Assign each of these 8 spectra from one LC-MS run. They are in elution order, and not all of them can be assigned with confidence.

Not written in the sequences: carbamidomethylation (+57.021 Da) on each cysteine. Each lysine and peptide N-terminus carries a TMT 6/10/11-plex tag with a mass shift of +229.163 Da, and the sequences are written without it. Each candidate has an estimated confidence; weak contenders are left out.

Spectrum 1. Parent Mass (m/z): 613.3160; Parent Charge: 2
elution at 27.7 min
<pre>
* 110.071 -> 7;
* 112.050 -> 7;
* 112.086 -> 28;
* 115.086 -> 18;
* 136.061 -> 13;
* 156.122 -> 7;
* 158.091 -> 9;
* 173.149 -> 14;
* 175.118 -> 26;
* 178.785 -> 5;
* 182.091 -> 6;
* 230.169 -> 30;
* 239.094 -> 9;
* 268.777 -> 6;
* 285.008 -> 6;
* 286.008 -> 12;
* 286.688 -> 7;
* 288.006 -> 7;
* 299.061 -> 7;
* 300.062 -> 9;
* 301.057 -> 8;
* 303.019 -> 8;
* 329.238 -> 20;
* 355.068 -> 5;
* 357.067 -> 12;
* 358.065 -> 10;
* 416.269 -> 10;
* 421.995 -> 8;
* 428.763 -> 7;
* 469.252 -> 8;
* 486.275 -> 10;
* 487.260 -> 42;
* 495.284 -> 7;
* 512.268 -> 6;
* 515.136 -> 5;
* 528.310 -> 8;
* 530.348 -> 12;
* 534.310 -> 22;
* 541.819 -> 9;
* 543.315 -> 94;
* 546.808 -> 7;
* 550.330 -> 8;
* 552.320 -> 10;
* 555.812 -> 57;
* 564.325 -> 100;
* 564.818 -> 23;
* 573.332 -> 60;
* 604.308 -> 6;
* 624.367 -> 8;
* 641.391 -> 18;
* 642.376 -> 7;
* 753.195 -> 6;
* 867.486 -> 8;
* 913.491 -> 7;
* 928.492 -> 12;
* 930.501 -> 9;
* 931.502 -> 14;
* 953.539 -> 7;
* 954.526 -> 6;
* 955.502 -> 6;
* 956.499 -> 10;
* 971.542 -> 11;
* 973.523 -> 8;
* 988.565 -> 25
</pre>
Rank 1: VSRS[+79.9663]PGASR - very likely, 95%
Monoisotopic mass: 1224.6179 Da; Mass error: -0.4 ppm; Explained intensity: 31%
Assigned peaks:
  112.086 imm(R-NH3)
  158.091 y1-NH3
  175.118 y1
  230.169 cleaved tag
  329.238 b1
  416.269 b2
  469.252 y5-H2O
  487.260 y5
  564.325 p-H3PO4++
  604.308 p-H2O++
  641.391 b4-H3PO4
  953.539 b8-H3PO4

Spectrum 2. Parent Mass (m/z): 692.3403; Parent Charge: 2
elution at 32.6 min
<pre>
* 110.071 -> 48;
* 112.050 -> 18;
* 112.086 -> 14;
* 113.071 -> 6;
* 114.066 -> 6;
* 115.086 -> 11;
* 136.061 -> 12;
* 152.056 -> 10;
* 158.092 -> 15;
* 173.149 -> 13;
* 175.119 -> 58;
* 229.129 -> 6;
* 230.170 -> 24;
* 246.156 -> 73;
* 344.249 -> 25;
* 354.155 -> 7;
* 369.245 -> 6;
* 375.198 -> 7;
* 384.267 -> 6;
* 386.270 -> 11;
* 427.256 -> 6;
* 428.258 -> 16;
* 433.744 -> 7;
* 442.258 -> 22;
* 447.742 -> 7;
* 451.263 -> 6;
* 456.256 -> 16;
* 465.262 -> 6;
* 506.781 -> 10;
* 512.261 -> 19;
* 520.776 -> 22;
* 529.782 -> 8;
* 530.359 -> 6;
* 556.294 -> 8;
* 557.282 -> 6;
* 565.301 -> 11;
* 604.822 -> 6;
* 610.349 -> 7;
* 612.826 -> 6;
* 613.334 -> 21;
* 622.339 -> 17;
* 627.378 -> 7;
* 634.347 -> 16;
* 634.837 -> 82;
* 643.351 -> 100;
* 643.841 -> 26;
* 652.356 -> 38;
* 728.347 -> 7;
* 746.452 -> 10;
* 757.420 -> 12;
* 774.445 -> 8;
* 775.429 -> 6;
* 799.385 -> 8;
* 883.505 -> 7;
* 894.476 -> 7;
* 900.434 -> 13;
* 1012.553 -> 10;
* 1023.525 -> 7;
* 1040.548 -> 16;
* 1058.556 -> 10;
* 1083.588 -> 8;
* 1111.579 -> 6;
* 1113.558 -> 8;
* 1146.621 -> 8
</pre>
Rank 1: RTAS[+79.9663]FHEAR - very likely, 95%
Monoisotopic mass: 1382.6659 Da; Mass error: +0.1 ppm; Explained intensity: 48%
Assigned peaks:
  110.071 imm(H)
  112.086 imm(R-NH3)
  158.092 y1-NH3
  175.119 y1
  229.129 y2-NH3
  230.170 cleaved tag
  246.156 y2
  375.198 y3
  386.270 b1
  456.256 b6-H3PO4++
  512.261 y4
  520.776 b7-H3PO4++
  530.359 a3
  556.294 b8-H3PO4++
  627.378 b4-H3PO4
  643.351 p-H3PO4++
  728.347 y6-H3PO4
  774.445 b5-H3PO4
  799.385 y7-H3PO4
  900.434 y8-H3PO4
  1040.548 b7-H3PO4
  1111.579 b8-H3PO4

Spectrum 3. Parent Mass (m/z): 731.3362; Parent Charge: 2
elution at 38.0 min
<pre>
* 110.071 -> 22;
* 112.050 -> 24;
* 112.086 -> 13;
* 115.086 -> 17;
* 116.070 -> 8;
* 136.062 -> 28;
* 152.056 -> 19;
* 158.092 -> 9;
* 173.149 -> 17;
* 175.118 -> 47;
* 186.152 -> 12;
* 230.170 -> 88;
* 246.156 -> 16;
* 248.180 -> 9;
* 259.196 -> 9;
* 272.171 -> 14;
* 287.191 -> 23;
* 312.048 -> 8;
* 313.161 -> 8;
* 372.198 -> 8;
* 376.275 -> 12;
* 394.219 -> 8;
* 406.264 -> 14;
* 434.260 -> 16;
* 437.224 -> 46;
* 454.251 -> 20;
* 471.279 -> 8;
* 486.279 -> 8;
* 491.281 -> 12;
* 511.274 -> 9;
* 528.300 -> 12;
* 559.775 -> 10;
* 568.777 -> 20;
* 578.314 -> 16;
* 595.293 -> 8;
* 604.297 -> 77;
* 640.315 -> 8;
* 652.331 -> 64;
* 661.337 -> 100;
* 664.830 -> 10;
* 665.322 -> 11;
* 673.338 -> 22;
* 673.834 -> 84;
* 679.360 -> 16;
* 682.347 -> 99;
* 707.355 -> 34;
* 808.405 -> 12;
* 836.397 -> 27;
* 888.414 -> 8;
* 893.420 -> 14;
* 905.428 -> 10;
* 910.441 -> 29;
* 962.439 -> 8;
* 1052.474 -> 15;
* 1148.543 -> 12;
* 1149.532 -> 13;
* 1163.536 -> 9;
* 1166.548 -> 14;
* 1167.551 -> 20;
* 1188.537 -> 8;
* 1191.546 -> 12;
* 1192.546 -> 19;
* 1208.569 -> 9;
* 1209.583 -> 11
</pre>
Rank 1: GFGSEEGS[+79.9663]RAR - near certain, 99%
Monoisotopic mass: 1460.6612 Da; Mass error: -2.3 ppm; Explained intensity: 37%
Assigned peaks:
  112.086 imm(R-NH3)
  158.092 y1-NH3
  175.118 y1
  230.170 cleaved tag
  246.156 y2
  259.196 a1
  287.191 b1
  406.264 a2
  434.260 b2
  471.279 y4-H3PO4
  491.281 b3
  528.300 y5-H3PO4
  559.775 b9-H3PO4++
  578.314 b4
  595.293 b10-H3PO4++
  679.360 a5
  682.347 p-H3PO4++
  707.355 b5
  808.405 a6
  836.397 b6
  893.420 b7
  962.439 b8-H3PO4

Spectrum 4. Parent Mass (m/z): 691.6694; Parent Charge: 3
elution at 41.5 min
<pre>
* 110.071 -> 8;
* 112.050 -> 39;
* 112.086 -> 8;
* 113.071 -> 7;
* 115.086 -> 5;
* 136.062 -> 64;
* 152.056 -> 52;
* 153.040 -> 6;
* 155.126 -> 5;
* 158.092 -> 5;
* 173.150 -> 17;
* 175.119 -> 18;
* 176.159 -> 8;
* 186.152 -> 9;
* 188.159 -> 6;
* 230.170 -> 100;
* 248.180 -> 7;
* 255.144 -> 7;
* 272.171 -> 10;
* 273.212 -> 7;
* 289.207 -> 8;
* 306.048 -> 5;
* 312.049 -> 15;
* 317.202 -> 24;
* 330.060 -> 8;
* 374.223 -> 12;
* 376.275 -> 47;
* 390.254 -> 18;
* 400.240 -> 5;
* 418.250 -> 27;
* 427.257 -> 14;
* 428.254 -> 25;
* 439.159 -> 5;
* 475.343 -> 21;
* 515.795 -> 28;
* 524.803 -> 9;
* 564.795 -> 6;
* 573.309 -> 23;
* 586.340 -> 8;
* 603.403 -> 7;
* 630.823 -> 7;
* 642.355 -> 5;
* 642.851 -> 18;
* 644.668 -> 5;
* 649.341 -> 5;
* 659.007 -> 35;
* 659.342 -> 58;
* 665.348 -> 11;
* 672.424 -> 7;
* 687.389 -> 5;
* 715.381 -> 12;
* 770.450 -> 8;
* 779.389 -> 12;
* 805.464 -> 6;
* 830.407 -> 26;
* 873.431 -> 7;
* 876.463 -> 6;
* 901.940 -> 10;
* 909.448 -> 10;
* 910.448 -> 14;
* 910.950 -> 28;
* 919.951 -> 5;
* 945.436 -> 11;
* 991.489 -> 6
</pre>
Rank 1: STPAEDDS[+79.9663]RDSQVK - likely, 75%; else STPAEDDSRDS[+79.9663]QVK - long shot, 25%
Assigned peaks (top candidate):
  112.086 imm(R-NH3)
  230.170 cleaved tag
  289.207 a1
  317.202 b1
  376.275 y1
  390.254 a2
  400.240 b2-H2O
  418.250 b2
  475.343 y2
  515.795 y7-H3PO4++
  573.309 y8-H3PO4++
  586.340 b4
  603.403 y3
  630.823 y9-H3PO4++
  659.007 p-H3PO4+++
  659.342 p-H3PO4+++ isotope
  672.424 y4-H2O
  687.389 a5
  715.381 b5
  779.389 y12-H3PO4++
  805.464 y5
  830.407 b6
  945.436 b7

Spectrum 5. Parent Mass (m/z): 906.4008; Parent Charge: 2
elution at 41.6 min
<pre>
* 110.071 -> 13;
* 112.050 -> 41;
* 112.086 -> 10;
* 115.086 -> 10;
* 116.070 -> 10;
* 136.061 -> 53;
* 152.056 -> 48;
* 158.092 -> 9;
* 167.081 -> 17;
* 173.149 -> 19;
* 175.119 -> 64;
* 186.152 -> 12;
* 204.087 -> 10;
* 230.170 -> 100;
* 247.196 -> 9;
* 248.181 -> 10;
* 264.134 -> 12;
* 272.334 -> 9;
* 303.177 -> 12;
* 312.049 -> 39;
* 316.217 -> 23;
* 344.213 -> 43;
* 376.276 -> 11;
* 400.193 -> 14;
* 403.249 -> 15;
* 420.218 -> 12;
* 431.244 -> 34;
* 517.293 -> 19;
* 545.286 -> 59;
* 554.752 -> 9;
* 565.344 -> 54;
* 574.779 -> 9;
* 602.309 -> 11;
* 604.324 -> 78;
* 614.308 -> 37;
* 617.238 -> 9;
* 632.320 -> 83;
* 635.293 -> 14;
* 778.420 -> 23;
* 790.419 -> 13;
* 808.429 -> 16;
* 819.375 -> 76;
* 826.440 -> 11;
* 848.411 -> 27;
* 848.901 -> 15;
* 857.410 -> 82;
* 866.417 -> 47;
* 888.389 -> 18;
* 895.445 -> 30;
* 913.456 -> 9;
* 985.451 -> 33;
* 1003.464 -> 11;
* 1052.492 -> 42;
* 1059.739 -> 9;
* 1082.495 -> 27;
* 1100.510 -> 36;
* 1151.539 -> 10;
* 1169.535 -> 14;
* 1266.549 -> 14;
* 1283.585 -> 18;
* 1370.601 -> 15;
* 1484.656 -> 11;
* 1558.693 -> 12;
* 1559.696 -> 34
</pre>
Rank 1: NSNSPPS[+79.9663]PSSMNQR - likely, 80%; else NSNS[+79.9663]PPSPSSMNQR - long shot, 15%; else NSNSPPSPS[+79.9663]SMNQR - long shot, 5%
Assigned peaks (top candidate):
  112.086 imm(R-NH3)
  158.092 y1-NH3
  175.119 y1
  230.170 cleaved tag
  303.177 y2
  316.217 a1
  344.213 b1
  400.193 y3-NH3
  403.249 a2
  431.244 b2
  517.293 a3
  545.286 b3
  604.324 a4
  614.308 b4-H2O
  632.320 b4
  635.293 y5
  819.375 y7
  857.410 p-H3PO4++
  888.389 y8-H3PO4
  895.445 b7-H3PO4
  985.451 y9-H3PO4
  1082.495 y10-H3PO4
  1169.535 y11-H3PO4
  1283.585 y12-H3PO4
  1370.601 y13-H3PO4

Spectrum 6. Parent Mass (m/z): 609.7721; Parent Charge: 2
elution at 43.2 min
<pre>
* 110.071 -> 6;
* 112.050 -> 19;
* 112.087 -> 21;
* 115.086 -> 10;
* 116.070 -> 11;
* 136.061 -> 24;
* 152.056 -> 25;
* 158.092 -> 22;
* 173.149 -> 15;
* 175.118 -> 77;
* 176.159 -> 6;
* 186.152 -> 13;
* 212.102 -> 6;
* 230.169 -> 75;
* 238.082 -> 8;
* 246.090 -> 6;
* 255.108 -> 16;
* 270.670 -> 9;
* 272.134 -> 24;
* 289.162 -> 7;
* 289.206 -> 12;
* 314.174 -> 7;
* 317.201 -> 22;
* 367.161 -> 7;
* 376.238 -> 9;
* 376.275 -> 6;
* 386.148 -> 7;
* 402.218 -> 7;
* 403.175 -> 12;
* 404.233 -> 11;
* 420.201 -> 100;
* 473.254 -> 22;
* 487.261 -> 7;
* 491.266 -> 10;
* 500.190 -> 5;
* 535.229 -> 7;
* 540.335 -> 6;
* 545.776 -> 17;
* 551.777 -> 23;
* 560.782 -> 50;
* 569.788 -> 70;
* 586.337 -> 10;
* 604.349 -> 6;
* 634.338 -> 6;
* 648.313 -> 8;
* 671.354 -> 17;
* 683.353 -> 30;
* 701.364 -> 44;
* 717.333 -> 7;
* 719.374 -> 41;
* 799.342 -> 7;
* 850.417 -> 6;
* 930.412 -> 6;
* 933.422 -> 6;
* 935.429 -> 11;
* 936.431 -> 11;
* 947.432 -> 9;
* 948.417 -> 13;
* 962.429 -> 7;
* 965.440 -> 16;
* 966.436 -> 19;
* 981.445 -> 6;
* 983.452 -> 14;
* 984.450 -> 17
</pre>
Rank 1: SSS[+79.9663]LDMNR - near certain, 98%
Monoisotopic mass: 1217.5314 Da; Mass error: -1.5 ppm; Explained intensity: 48%
Assigned peaks:
  112.087 imm(R-NH3)
  158.092 y1-NH3
  175.118 y1
  230.169 cleaved tag
  272.134 y2-NH3
  289.162 y2
  289.206 a1
  317.201 b1
  376.238 a2
  403.175 y3-NH3
  404.233 b2
  420.201 y3
  473.254 b3-H3PO4
  535.229 y4
  560.782 p-H3PO4++
  586.337 b4-H3PO4
  648.313 y5
  701.364 b5-H3PO4
  717.333 y6-H3PO4
  799.342 b5

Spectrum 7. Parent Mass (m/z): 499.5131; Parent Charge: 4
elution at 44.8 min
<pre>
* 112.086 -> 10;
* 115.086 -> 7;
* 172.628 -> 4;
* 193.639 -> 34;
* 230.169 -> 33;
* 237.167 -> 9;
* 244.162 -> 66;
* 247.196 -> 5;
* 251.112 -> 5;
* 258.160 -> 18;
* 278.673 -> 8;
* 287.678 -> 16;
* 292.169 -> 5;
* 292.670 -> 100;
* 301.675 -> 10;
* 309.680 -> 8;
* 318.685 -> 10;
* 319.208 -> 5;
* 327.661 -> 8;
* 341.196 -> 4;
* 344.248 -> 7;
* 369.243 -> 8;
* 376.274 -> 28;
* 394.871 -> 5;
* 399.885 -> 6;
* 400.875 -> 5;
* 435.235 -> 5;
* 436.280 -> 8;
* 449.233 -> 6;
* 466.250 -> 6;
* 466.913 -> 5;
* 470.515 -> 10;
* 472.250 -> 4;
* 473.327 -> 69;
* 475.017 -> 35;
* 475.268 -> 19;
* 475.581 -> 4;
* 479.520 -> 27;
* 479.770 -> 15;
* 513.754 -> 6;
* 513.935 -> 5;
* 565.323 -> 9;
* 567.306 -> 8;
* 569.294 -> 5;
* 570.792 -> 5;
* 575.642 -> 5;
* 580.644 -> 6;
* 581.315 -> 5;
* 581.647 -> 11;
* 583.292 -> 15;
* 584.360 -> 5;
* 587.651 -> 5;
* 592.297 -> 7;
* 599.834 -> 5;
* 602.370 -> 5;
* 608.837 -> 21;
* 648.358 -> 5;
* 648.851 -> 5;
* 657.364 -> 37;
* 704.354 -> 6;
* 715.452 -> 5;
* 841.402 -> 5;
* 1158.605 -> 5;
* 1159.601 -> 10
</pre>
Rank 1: RES[+79.9663]PSEERLEPK - near certain, 99%
Monoisotopic mass: 1994.0240 Da; Mass error: -0.3 ppm; Explained intensity: 56%
Assigned peaks:
  112.086 imm(R-NH3)
  193.639 b1++
  230.169 cleaved tag
  237.167 y2++
  258.160 b2++
  292.670 b3-H3PO4++
  341.196 b4-H3PO4++
  376.274 y1
  436.280 y5++
  449.233 b6-H3PO4++
  473.327 y2
  475.017 p-H3PO4++++
  475.268 p-H3PO4++++ isotope
  513.754 b7-H3PO4++
  565.323 y7++
  584.360 y3-H2O
  599.834 y8-H2O++
  602.370 y3
  608.837 y8++
  648.851 y9-NH3++
  657.364 y9++
  715.452 y4

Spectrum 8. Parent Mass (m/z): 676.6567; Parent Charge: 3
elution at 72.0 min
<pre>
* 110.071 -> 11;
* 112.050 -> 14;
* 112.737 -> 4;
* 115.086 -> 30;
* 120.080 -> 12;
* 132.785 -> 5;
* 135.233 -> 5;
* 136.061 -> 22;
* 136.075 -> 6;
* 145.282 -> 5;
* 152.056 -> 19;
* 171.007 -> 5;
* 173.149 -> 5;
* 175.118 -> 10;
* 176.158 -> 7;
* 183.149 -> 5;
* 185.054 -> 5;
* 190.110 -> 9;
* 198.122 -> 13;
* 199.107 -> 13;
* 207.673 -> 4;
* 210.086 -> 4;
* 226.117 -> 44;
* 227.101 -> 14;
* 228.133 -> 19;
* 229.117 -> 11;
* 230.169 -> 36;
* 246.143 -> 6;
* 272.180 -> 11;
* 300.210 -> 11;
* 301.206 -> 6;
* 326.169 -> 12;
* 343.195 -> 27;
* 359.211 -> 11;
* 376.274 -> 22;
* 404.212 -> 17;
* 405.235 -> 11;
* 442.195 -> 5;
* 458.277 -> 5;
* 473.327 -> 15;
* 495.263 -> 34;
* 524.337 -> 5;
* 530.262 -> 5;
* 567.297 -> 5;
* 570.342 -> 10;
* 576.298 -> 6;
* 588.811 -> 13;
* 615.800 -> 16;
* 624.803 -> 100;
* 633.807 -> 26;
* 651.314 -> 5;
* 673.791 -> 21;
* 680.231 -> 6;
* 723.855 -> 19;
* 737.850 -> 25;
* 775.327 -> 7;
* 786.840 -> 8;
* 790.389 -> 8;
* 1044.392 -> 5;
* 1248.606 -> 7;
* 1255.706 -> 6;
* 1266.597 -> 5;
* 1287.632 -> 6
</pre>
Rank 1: EYERVT[+79.9663]SGDPELPQV - very likely, 90%; else EYERVTS[+79.9663]GDPELPQV - long shot, 5%
Monoisotopic mass: 2026.9452 Da; Mass error: +1.5 ppm; Explained intensity: 42%
Assigned peaks (top candidate):
  136.075 imm(Y)
  228.133 y2-H2O
  229.117 y2-NH3
  230.169 cleaved tag
  246.143 y2
  326.169 y3-NH3
  343.195 y3
  359.211 b1
  404.212 b4++
  495.263 b6-H3PO4++
  624.803 b9-H3PO4++
  651.314 b3
  673.791 b9++
  737.850 b11-H3PO4++
  786.840 b11++
  790.389 b4-NH3
  1248.606 b9-H3PO4

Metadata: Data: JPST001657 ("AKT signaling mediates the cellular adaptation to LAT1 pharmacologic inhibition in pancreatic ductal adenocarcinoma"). The biological source of the sample is Homo sapiens. Proteins were proteolysed with trypsin. For these measurements the instrument was Q Exactive.